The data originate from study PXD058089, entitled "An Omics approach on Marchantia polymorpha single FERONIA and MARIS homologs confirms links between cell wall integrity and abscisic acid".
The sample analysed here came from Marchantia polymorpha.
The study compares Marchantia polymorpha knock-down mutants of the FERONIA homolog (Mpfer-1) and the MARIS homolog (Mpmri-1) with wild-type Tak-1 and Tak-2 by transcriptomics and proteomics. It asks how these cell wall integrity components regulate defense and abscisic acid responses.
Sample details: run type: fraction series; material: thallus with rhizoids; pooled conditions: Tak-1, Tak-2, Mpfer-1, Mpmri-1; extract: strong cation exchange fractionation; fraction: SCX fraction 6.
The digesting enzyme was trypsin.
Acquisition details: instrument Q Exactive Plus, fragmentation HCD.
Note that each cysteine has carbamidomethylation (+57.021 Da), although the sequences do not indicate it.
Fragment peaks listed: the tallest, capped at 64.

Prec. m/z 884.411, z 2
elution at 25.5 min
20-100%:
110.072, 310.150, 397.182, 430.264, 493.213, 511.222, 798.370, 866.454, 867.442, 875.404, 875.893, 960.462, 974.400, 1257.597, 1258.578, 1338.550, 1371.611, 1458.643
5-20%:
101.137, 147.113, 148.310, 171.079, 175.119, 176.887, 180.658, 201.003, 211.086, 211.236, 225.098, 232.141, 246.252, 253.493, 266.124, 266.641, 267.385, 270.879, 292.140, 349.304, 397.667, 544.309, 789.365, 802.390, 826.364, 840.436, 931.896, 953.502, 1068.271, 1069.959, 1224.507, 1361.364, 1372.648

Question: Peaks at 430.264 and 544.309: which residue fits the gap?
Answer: The residue matching the gap of 114.045 is asparagine (N), residue mass 114.043.

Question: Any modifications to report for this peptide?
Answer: The answer is no.

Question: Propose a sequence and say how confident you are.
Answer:
  ATHSNPAESAEENPSVK [99%]

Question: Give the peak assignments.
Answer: 147.113 y1, 430.264 y4, 544.309 y5, 802.390 y7, 960.462 y9, 1257.597 y12, 798.370 y15 2+, 310.150 b3, 397.182 b4, 511.222 b5, 1224.507 b12, 1338.550 b13, 789.365 y15-H2O 2+, 292.140 b3-H2O, 493.213 b5-H2O, 875.404 parent-H2O 2+, 875.893 parent-NH3 2+, 225.098 int(HS), 110.072 immonium H

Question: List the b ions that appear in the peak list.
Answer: b3, b4, b5, b12 and b13.

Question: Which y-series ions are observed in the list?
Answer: y1, y4, y5, y7, y9, y12 and y15.

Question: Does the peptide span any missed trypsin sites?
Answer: No, none.